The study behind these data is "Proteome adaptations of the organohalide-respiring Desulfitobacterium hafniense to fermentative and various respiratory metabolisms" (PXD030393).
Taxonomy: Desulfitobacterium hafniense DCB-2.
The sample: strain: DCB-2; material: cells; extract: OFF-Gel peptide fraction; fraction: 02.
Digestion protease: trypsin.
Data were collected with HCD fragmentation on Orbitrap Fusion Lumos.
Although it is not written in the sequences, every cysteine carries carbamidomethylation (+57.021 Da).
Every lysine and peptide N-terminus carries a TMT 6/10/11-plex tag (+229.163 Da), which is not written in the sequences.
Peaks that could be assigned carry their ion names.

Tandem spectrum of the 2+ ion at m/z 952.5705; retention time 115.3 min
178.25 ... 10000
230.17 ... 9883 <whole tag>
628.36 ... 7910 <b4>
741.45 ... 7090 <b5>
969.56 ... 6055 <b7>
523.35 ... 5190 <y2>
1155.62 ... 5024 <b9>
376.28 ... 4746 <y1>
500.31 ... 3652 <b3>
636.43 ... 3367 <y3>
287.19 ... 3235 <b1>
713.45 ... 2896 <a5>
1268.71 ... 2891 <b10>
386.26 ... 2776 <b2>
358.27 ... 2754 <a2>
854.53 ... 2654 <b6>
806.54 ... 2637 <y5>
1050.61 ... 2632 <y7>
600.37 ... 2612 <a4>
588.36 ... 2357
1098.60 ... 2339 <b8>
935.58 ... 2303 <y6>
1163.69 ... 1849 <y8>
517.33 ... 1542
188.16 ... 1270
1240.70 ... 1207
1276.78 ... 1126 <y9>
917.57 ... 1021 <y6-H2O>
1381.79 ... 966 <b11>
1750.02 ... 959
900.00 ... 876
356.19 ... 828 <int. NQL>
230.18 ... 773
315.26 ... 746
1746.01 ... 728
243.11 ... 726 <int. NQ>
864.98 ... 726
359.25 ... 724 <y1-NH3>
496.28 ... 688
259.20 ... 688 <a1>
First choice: GVNQLIDEGILFK
Conf.: 0.99
Elemental formula: C82[13C]8H148N18[15N]2O24
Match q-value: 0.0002
Source protein: Transcriptional regulator, GntR family (Dhaf_4731, B8FYX4)
Species: Desulfitobacterium hafniense